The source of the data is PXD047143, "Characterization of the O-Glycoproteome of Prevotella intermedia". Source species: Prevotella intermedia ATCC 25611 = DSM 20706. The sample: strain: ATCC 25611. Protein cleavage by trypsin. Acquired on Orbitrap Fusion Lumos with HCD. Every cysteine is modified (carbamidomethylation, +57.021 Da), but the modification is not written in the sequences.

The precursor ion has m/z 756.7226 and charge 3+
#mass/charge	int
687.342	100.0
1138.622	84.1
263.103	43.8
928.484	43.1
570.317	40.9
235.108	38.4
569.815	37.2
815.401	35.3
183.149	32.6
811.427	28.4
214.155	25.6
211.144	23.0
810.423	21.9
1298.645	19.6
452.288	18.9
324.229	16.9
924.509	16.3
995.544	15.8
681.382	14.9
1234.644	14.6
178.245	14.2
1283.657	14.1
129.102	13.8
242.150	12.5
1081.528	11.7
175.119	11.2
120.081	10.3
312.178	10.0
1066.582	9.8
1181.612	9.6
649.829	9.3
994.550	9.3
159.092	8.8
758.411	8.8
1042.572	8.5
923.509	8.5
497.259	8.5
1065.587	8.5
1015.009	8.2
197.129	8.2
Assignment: QILGWQNFTDAAIEALNAHR
ID confidence: 90%
Error: +0.6 ppm
Intensity explained: 18%
Backbone bonds with an ion: 9 of 19
Organism: Prevotella intermedia
Measured neutral mass: 2267.146 Da
Residues whose order the peaks leave open: Q1-I2, L3-D10, A15-L16, N17-A18
Explained peaks: 175.119 = y1, 312.178 = y2, 497.259 = y4, 681.382 = y6, 810.423 = y7, 923.509 = y8, 994.550 = y9, 1065.587 = y10, 242.150 = b2, 214.155 = a2, 120.081 = imm(F), 159.092 = imm(W), 1066.582 = y10 isotope